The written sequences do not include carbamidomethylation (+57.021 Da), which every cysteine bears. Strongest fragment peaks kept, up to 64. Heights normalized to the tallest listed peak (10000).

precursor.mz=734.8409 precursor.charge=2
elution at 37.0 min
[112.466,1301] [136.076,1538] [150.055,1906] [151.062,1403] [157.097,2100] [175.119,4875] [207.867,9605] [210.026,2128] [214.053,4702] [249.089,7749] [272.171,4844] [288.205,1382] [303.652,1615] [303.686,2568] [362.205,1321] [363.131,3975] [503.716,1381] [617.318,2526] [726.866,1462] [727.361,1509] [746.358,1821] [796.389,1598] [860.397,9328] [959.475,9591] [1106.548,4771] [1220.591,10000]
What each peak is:
| m/z | ion |
|---|---|
| 175.119 | y1 +R |
| 288.205 | y2 +I |
| 617.318 | y5 +AEE |
| 746.358 | y6 +E |
| 860.397 | y7 +N |
| 959.475 | y8 +V |
| 1106.548 | y9 +F |
| 1220.591 | y10 +N |
| 249.089 | b2 +TM(ox) |
| 363.131 | b3 +N |
Top hit: TM(ox)NFVNEAEEIR (confidence 0.50); TM(ox)NFVNEAEELR (confidence 0.50)
I/L variants: identical fragment masses.
Precursor neutral mass: 1467.667 Da

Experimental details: The analysed material came from Burkholderia sp. H5.7(2011). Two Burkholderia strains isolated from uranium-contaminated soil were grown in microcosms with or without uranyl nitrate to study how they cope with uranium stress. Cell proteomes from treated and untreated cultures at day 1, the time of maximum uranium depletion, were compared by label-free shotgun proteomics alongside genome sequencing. Conditions of this sample: strain: SRS-46; genome: SAMN08567954; material: cells; treatment: untreated (no uranium); dose: 0 µM uranium; time: 1 day; medium: 4 M medium with 0.04% yeast extract. The sample was digested using trypsin. MS used: Q Exactive.